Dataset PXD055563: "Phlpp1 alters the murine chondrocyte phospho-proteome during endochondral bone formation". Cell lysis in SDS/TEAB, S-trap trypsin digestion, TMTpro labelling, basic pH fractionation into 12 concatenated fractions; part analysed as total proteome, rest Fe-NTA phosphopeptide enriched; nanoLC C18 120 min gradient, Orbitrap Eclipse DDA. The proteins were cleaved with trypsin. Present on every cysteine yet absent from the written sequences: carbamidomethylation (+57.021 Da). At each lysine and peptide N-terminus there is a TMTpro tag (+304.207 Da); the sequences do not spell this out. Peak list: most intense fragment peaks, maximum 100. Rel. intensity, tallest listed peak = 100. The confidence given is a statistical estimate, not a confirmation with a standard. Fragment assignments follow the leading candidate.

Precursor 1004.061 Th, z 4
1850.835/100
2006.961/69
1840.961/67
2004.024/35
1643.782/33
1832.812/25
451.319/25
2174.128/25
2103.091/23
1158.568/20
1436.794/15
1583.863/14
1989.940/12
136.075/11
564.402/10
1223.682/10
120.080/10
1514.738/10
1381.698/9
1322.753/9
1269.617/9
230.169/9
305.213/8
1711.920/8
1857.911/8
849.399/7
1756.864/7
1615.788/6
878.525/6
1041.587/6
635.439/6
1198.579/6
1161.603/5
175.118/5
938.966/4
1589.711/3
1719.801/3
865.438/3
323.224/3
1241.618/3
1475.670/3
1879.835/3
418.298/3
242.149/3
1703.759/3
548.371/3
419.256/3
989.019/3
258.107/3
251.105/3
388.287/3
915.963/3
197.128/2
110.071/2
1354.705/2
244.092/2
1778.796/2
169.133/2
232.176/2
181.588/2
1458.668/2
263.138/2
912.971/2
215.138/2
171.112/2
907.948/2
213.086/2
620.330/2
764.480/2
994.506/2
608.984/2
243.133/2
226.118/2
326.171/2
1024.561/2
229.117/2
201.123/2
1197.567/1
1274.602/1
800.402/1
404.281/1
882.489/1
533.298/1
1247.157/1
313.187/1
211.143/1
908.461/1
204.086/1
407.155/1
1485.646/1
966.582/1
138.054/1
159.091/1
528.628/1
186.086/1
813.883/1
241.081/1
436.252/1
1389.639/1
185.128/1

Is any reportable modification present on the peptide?
The answer is no.

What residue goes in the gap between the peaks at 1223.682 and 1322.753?
The match is valine (V): gap 99.071, residue mass 99.068.

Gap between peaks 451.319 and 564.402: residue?
Gap: 113.083 | Match: leucine or isoleucine (L/I) | Residue mass: 113.084

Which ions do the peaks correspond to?
451.319 = y1 +K, 564.402 = y2 +L, 635.439 = y3 +A, 764.480 = y4 +E, 878.525 = y5 +N, 1041.587 = y6 +Y, 419.256 = b1 +N, 966.582 = b3 +KD, 1223.682 = b5 +QE, 1322.753 = b6 +V, 1436.794 = b7 +N, 1583.863 = b8 +F, 1711.920 = b9 +Q, 1840.961 = b10 +E, 2004.024 = b11 +Y, 2103.091 = b12 +V, 2174.128 = b13 +A, 1024.561 = y6-17, 242.149 = internal LGA, 313.187 = internal GALA, 407.155 = internal YNE, 120.080 = imm F, 136.075 = imm Y, 305.213 = tag ion

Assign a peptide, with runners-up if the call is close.
NKDQEVNFQEYVAFLGALALIYNEALK
Chance of being right: 0.99

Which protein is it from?
Protein S100-A6 (S100a6, P14069), residues 63 to 89.